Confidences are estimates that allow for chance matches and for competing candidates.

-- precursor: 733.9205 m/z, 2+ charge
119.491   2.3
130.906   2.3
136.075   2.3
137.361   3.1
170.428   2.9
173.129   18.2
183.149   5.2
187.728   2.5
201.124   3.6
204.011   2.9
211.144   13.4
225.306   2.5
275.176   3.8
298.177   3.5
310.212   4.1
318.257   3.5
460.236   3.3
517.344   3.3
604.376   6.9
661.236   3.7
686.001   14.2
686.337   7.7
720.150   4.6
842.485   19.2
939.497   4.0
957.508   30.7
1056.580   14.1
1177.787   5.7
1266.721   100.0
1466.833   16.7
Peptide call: SLPLVDTHSKRTL
Chance of being right: 0.99
Close rivals: n/a
Modified residues: none
Elemental formula: C64H111N19O20
Theoretical neutral mass: 1465.8253 Da
Precursor error: +0.8 ppm
Matched intensity: 78%
From protein: Vimentin (VIM, P08670)
Organism: Homo sapiens
Observed mass: 1465.826 Da
Peak labels:
173.129 a(2)
183.149 internal LP-CO
201.124 b(2)
211.144 internal LP
298.177 b(3)
310.212 internal PLV
517.344 y(4)
604.376 y(5)
842.485 y(7)
939.497 y(8)-H2O
957.508 y(8)
1056.580 y(9)
1266.721 y(11)
1466.833 precursor

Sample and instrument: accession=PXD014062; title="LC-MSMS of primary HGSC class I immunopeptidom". The sample originates from Homo sapiens. Conditions of this sample: material: ovarian tumor tissue; clinical group: high-grade serous ovarian carcinoma; extract: MHC class I immunoprecipitated peptides (W6/32). Undigested sample; no protease applied. Which instrument? Q Exactive HF.